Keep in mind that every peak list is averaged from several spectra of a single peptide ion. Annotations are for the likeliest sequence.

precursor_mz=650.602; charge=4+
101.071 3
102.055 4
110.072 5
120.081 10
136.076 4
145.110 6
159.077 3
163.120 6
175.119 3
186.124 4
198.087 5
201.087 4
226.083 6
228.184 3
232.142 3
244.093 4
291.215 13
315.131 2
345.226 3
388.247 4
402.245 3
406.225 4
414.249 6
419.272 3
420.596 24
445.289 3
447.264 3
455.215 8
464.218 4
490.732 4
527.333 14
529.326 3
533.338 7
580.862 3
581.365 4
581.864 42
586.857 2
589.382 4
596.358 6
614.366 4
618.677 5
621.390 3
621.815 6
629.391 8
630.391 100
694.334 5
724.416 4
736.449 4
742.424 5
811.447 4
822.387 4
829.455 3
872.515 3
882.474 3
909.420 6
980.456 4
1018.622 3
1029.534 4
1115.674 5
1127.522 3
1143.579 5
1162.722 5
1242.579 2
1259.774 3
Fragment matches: y1+ = 291.215; y2+ = 419.272; y4+ = 589.382; y5+ = 736.449; y7++ = 533.338; y8+ = 1162.722; y8++ = 581.864; y8+++ = 388.247; y9+ = 1259.774; y9++ = 630.391; y9+++ = 420.596; b1+ = 232.142; b2+ = 345.226; b9+ = 1127.522; y2-NH3+ = 402.245; b3-H3PO4+ = 414.249; b4-H3PO4+ = 527.333; b5-H3PO4+ = 614.366; b5-H2O+ = 694.334; b6-H3PO4+ = 742.424; b6-H2O+ = 822.387; b7-H3PO4+ = 829.455; b7-H2O+ = 909.420; b8-H2O+ = 980.456; b9-H3PO4+ = 1029.534; b10-H3PO4+ = 1143.579; SA internal = 159.077; AE internal = 201.087; EN-H2O internal = 226.083; EN internal = 244.093; AEN internal = 315.131; Q immonium = 101.071; E immonium = 102.055; F immonium = 120.081; intact tag = 145.110
Call: (+144.10)-SIS(+79.97)LSQSAENVPPGK(+144.10)FGLQK(+144.10) (near certain, 98%)
Modifications: an iTRAQ 4-plex tag on the N-terminus, phosphorylation on S3, an iTRAQ 4-plex tag on K15 and an iTRAQ 4-plex tag on K20
Monoisotopic mass: 2598.3784 Da
Matched intensity: 73%
Protein: Guanine nucleotide exchange factor subunit RIC1 (Ric1, Q69ZJ7)
Protein positions: 1014-1033
Species: Mus musculus

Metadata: Organism: Mus musculus. Fragmented using HCD.